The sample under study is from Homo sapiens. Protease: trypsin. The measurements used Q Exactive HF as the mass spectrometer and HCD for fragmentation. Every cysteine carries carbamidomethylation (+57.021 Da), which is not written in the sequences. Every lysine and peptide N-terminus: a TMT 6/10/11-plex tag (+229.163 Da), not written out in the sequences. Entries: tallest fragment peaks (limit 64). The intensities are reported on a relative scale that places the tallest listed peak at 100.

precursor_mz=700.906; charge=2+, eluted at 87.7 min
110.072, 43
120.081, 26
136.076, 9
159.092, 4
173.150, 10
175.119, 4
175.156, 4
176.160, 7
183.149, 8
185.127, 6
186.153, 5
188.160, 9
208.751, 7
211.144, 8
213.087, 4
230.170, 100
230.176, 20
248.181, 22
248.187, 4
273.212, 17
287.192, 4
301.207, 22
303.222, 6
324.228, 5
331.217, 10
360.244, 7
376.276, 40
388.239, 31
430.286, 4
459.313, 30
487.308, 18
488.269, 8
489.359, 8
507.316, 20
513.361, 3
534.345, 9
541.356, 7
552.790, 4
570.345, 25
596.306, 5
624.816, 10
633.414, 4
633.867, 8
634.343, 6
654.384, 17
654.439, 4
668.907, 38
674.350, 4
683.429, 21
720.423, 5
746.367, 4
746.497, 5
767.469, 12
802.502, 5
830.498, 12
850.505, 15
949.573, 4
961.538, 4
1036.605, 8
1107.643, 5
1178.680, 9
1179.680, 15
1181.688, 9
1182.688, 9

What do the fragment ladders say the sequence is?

In neutral form, the 2+ precursor at m/z 700.906 has a mass of 1399.797 Da.

Beginning at water plus a proton (19.018), read the y ions from the C-terminus:
y1 376.276: +357.258 = K(+229.16)
y2 507.316: +131.040 = M
y3 654.384: +147.068 = F
y4 767.469: +113.085 = L/I
From: last y ion; to: whole peptide (MH+); difference: 633.34 = unidentified residues

We read the b series from the N-terminus, starting from a proton (1.007):
b1 301.207: +300.200 = A with the terminal +229.16
b2 388.239: +87.032 = S
b3 487.308: +99.069 = V
b4 634.343: +147.035 = M(+15.99)

It matches ASVM[+15.9949]LFMK, which is 1399.797 Da by calculation. These steps cannot tell L from I.

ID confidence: 99%
Annotation:
imm F: 120.081
cleaved tag: 230.170
a_1+: 273.212
b_1+: 301.207
a_2+: 360.244
y_1+: 376.276
b_2+: 388.239
a_3+: 459.313
b_3+: 487.308
y_2+: 507.316
b_4-CH4SO+: 570.345
b_4+: 634.343
y_3+: 654.384
parent-CH4SO++: 668.907
b_5-CH4SO+: 683.429
y_4+: 767.469
b_6-CH4SO+: 830.498
y_5-CH4SO+: 850.505
y_6-CH4SO+: 949.573
b_7-CH4SO+: 961.538
y_7-CH4SO+: 1036.605